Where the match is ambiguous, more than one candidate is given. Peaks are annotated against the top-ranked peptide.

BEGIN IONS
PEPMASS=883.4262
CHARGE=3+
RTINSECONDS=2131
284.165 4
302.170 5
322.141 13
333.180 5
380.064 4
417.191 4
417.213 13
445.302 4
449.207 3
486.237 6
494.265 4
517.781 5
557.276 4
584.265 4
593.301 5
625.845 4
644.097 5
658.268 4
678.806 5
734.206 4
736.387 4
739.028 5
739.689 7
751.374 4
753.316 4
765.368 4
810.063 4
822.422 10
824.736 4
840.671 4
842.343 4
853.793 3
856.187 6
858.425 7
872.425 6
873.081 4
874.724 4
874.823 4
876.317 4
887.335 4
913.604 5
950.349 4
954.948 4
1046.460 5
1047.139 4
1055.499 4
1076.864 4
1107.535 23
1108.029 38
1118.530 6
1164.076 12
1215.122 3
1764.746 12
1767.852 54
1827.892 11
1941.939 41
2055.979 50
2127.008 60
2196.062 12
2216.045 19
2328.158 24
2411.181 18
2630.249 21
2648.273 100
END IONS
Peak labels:
2648.273: precursor
2127.008: y_20
2055.979: y_19
1941.939: y_18
1108.029: y_21++ 13C
1107.535: y_21++
2411.181: y_23-NH3
322.141: b_3
417.213: b_4-H2O
2196.062: y_21-H2O
1164.076: y_22++
1827.892: y_16
822.422: y_7
302.170: internal TLS
593.301: b_6
517.781: y_9++
810.063: y_23+++
1055.499: y_20-NH3++
Peptide candidates:
  GYTLSANGGLDESHPDIVHDLANPR (0.90)
Monoisotopic mass: 2647.2627 Da; Precursor error: -2.2 ppm; Backbone bonds with an ion: 9 of 24; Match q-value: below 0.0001; Organism: Caulobacter vibrioides; Measured neutral mass: 2647.257 Da

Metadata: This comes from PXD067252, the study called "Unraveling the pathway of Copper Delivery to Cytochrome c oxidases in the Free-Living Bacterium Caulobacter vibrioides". Biological source: Caulobacter vibrioides NA1000. Proteins were cut into peptides with trypsin. Source instrument: timsTOF Pro.